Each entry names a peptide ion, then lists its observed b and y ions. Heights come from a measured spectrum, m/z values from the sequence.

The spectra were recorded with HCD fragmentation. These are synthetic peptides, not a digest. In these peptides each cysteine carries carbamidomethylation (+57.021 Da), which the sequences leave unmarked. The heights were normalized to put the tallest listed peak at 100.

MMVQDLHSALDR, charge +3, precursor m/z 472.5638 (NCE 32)
<pre>
- 175.119 (93) (y(1));
- 263.088 (30) (b(2));
- 290.146 (4) (y(2));
- 349.683 (28) (y(6)^2);
- 362.157 (2) (b(3));
- 403.230 (17) (y(3));
- 406.225 (20) (y(7)^2);
- 463.738 (31) (y(8)^2);
- 474.267 (20) (y(4));
- 527.767 (33) (y(9)^2);
- 561.299 (100) (y(5));
- 577.302 (79) (y(10)^2);
- 605.242 (1) (b(5));
- 642.822 (29) (y(11)^2);
- 698.358 (79) (y(6));
- 811.442 (18) (y(7));
- 855.385 (1) (b(7));
- 926.469 (46) (y(8));
- 1054.528 (17) (y(9))
</pre>

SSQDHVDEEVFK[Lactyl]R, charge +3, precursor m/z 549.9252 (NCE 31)
<pre>
- 175.071 (19) (b(2));
- 175.119 (31) (y(1));
- 261.655 (11) (y(3)^2);
- 278.112 (1) (b(5)^2);
- 311.190 (6) (y(4)^2);
- 375.235 (21) (y(2));
- 418.157 (2) (b(4));
- 449.680 (3) (b(8)^2);
- 497.746 (1) (y(7)^2);
- 514.202 (5) (b(9)^2);
- 522.303 (100) (y(3));
- 547.280 (1) (y(8)^2);
- 555.216 (10) (b(5));
- 563.736 (1) (b(10)^2);
- 615.809 (2) (y(9)^2);
- 621.372 (51) (y(4));
- 637.270 (1) (b(11)^2);
- 654.284 (6) (b(6));
- 673.323 (6) (y(10)^2);
- 737.352 (2) (y(11)^2);
- 750.414 (14) (y(5));
- 769.311 (10) (b(7));
- 780.868 (10) (y(12)^2);
- 879.457 (5) (y(6));
- 898.354 (16) (b(8));
- 994.484 (12) (y(7));
- 1027.396 (29) (b(9));
- 1093.552 (4) (y(8));
- 1126.465 (3) (b(10));
- 1273.533 (1) (b(11));
- 1345.638 (1) (y(10))
</pre>

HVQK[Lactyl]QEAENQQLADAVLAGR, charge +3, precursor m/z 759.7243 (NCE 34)
<pre>
- 175.119 (23) (y(1));
- 232.140 (29) (y(2));
- 237.135 (17) (b(2));
- 283.158 (3) (b(4)^2);
- 303.178 (23) (y(3));
- 347.188 (17) (b(5)^2);
- 365.193 (8) (b(3));
- 411.709 (10) (b(6)^2);
- 416.262 (30) (y(4));
- 447.227 (7) (b(7)^2);
- 511.749 (3) (b(8)^2);
- 515.330 (18) (y(5));
- 565.309 (25) (b(4));
- 568.770 (5) (b(9)^2);
- 586.367 (46) (y(6));
- 632.799 (20) (b(10)^2);
- 693.368 (31) (b(5));
- 696.829 (12) (b(11)^2);
- 701.394 (56) (y(7));
- 753.371 (6) (b(12)^2);
- 772.431 (100) (y(8));
- 822.410 (41) (b(6));
- 885.515 (84) (y(9));
- 893.448 (38) (b(7));
- 1013.574 (31) (y(10));
- 1022.490 (38) (b(8));
- 1136.533 (19) (b(9));
- 1141.632 (7) (y(11));
- 1255.675 (4) (y(12));
- 1264.592 (13) (b(10));
- 1392.650 (6) (b(11))
</pre>

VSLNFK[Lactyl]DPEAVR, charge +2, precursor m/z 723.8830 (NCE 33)
<pre>
- 175.119 (21) (y(1));
- 187.108 (13) (b(2));
- 274.187 (2) (y(2));
- 300.192 (3) (b(3));
- 345.224 (8) (y(3));
- 414.235 (6) (b(4));
- 443.735 (1) (y(7)^2);
- 474.267 (2) (y(4));
- 517.269 (3) (y(8)^2);
- 561.303 (4) (b(5));
- 571.320 (100) (y(5));
- 574.291 (2) (y(9)^2);
- 686.347 (32) (y(6));
- 886.463 (44) (y(7));
- 1033.531 (35) (y(8));
- 1147.574 (33) (y(9));
- 1260.658 (7) (y(10));
- 1347.690 (3) (y(11))
</pre>

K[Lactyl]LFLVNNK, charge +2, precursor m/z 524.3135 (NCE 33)
<pre>
- 147.113 (17) (y(1));
- 261.156 (32) (y(2));
- 314.207 (31) (b(2));
- 375.199 (47) (y(3));
- 461.276 (31) (b(3));
- 474.267 (37) (y(4));
- 574.360 (8) (b(4));
- 587.351 (31) (y(5));
- 673.428 (4) (b(5));
- 734.420 (100) (y(6));
- 847.504 (21) (y(7))
</pre>

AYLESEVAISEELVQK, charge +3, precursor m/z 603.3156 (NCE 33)
<pre>
- 147.113 (20) (y(1));
- 235.108 (33) (b(2));
- 244.166 (2) (y(4)^2);
- 275.171 (23) (y(2));
- 348.192 (9) (b(3));
- 374.240 (19) (y(3));
- 477.234 (6) (b(4));
- 487.324 (17) (y(4));
- 564.266 (2) (b(5));
- 616.366 (25) (y(5));
- 693.309 (16) (b(6));
- 745.409 (27) (y(6));
- 792.377 (14) (b(7));
- 832.441 (100) (y(7));
- 863.415 (9) (b(8));
- 945.525 (22) (y(8));
- 976.499 (3) (b(9));
- 1016.562 (16) (y(9));
- 1115.631 (5) (y(10));
- 1331.705 (5) (y(12))
</pre>

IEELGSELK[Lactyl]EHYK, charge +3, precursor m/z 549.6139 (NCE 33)
<pre>
- 147.113 (45) (y(1));
- 243.134 (64) (b(2));
- 310.176 (30) (y(2));
- 372.177 (24) (b(3));
- 445.243 (9) (y(6)^2);
- 447.235 (30) (y(3));
- 509.764 (8) (y(7)^2);
- 553.280 (5) (y(8)^2);
- 576.278 (32) (y(4));
- 581.791 (33) (y(9)^2);
- 629.314 (100) (b(6));
- 638.333 (17) (y(10)^2);
- 702.854 (7) (y(11)^2);
- 758.357 (28) (b(7));
- 767.375 (6) (y(12)^2);
- 776.394 (59) (y(5));
- 889.478 (47) (y(6));
- 1018.520 (27) (y(7));
- 1105.552 (15) (y(8));
- 1162.574 (60) (y(9));
- 1275.658 (9) (y(10))
</pre>

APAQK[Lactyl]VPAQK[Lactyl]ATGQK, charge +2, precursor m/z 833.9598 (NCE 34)
<pre>
- 147.113 (4) (y(1));
- 169.097 (12) (b(2));
- 240.134 (9) (b(3));
- 275.171 (2) (y(2));
- 332.193 (6) (y(3));
- 368.193 (13) (b(4));
- 433.241 (11) (y(4));
- 482.267 (2) (b(9)^2);
- 500.775 (4) (y(9)^2);
- 504.278 (11) (y(5));
- 550.309 (2) (y(10)^2);
- 568.309 (21) (b(5));
- 667.377 (14) (b(6));
- 668.367 (3) (b(12)^2);
- 704.394 (8) (y(6));
- 832.452 (4) (y(7));
- 903.489 (4) (y(8));
- 1000.542 (100) (y(9));
- 1099.611 (22) (y(10));
- 1299.727 (9) (y(11));
- 1427.785 (1) (y(12));
- 1498.822 (4) (y(13))
</pre>